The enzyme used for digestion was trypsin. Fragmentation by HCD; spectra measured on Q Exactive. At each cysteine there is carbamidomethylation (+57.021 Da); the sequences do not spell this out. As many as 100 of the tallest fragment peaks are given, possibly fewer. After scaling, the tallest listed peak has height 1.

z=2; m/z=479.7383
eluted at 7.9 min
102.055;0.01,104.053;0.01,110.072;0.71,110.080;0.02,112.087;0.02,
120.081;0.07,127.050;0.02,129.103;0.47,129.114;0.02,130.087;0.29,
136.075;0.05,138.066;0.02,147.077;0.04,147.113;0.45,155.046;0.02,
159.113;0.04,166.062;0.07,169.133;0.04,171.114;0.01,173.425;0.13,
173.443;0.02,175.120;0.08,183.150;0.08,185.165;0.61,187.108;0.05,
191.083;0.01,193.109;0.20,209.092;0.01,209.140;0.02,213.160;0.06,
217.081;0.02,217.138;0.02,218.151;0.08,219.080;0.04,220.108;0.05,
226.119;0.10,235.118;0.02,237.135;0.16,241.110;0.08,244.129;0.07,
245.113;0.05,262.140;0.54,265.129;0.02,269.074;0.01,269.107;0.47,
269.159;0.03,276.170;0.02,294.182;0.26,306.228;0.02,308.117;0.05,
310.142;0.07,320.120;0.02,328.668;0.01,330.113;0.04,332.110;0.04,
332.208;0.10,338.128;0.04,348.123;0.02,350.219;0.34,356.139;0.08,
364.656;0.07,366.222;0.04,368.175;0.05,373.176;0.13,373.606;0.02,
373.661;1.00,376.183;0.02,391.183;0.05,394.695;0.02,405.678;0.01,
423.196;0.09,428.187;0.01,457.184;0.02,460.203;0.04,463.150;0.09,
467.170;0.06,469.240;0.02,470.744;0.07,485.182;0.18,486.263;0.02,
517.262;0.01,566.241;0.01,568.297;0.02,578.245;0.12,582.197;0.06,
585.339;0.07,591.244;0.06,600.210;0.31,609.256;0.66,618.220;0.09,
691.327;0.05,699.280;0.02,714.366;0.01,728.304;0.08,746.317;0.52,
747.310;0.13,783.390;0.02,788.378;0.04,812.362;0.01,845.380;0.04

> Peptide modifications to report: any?
No, there is none to report.

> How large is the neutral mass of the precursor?
Neutral mass: 957.462 Da; formula: (m/z − 1.00728) × 2.

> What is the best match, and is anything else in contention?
{"LVHMSEDK": "99%"}

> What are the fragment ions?
y6^2 = 373.661, immonium H = 110.072, y5 = 609.256, a2 = 185.165, y2 = 262.140, y6 = 746.317, int(HM) = 269.107, y1-H2O = 129.103, y1 = 147.113, b3 = 350.219, y1-NH3 = 130.087, int(HMSE) = 485.182, int(VH) = 237.135, y3-H2O = 373.176, b3-H2O = 332.208, y7^2 = 423.196, int(MSED) = 463.150, y6-H2O = 728.304, int(HMS) = 356.139, int(HM-CO) = 241.110, y6-H2O^2 = 364.656, y2-H2O = 244.129, b2 = 213.160, y5-H2O = 591.244, int(VHM) = 368.175, y2-NH3 = 245.113, y3 = 391.183, int(MSE-H2O) = 330.113, int(HMS-H2O) = 338.128, int(SED) = 332.110, int(MS) = 219.080, y7 = 845.380, y4-H2O = 460.203, int(VH-CO) = 209.140, b5 = 568.297, int(SE) = 217.081, int(MSE) = 348.123, int(MS-CO) = 191.083, immonium E = 102.055, immonium M = 104.053, b7 = 812.362

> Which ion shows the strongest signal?
The ion at m/z 373.661 is y6^2, corresponding to the last 6 residues (HMSEDK), charge 2+.

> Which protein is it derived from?
DNA-directed RNA polymerases IV and V subunit 2 (NRPD2, Q9LK40), residues 1040 to 1047; the same sequence is also encoded elsewhere (other genes: 6).

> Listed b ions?
b2, b3, b5 and b7.